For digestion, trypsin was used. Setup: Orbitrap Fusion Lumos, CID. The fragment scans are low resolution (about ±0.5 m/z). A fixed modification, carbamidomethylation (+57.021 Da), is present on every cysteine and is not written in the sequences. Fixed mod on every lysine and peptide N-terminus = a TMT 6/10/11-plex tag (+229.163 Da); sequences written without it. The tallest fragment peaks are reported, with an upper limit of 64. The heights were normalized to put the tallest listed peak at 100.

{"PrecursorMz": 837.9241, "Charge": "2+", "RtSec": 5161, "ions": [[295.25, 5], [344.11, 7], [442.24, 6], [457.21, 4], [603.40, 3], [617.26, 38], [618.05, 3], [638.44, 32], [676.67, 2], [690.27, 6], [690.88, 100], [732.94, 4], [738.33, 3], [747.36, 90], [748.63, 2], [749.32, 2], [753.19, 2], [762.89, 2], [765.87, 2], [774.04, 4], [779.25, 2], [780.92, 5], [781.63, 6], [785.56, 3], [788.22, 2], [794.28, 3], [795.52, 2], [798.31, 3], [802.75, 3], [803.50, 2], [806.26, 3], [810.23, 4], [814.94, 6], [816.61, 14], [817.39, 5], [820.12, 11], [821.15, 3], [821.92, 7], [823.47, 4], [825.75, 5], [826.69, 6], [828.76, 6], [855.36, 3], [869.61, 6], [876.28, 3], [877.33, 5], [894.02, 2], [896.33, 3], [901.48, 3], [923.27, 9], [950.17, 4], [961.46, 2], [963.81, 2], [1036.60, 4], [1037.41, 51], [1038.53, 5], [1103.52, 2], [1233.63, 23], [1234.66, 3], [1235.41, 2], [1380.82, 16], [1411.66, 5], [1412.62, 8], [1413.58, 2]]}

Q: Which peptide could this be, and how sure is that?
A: YLQDAGCPVFLY
Posterior probability: 0.99

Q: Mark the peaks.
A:
* 295.25 = y2
* 442.24 = y3
* 617.26 = b3-NH3
* 638.44 = y5
* 749.32 = b4
* 798.31 = y6
* 820.12 = b5
* 821.15 = b5 M+1
* 855.36 = y7
* 877.33 = b6
* 1037.41 = b7
* 1038.53 = b7 M+1
* 1233.63 = b9
* 1234.66 = b9 M+1
* 1380.82 = b10

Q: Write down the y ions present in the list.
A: y2, y3, y5, y6 and y7.

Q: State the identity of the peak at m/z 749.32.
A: At m/z 749.32: b4, corresponding to the first 4 residues (YLQD), charge 1+.

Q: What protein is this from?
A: Carboxylesterase 3A (Ces3a, Q63880), residues 428 to 439.